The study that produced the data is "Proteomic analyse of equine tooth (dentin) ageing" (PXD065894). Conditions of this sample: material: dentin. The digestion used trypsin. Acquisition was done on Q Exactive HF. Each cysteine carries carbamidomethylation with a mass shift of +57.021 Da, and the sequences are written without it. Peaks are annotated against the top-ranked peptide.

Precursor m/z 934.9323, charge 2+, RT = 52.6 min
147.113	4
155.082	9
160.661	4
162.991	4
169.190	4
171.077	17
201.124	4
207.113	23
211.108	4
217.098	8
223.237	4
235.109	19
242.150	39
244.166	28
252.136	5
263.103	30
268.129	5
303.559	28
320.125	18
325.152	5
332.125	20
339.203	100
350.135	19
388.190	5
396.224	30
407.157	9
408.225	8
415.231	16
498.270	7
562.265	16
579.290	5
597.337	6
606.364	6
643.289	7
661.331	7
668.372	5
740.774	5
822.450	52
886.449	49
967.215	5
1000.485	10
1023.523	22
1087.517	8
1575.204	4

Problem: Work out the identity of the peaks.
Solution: y1 +K 147.113; y2 +P 244.166; y4 +GN 415.231; y5 +M(+15.99) 562.265; y6 +V 661.331; y9 +PGA 886.449; y10 +N 1000.485; y11 +S 1087.517; b2 +FD 263.103; b3 +S 350.135; y5-CH4SO 498.270; y6-CH4SO 597.337; y7-CH4SO 668.372; y9-CH4SO 822.450; y11-CH4SO 1023.523; b3-H2O 332.125; a2 235.109; int(FGD) 320.125; int(DSFG) 407.157

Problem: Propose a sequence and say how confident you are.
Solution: FDSFGDLSNPGAVM(+15.99)GNPK - almost certain

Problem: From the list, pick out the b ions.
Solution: b2 and b3.

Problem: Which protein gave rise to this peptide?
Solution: Hemoglobin subunit beta (HBB, P02062), residues 42 to 59.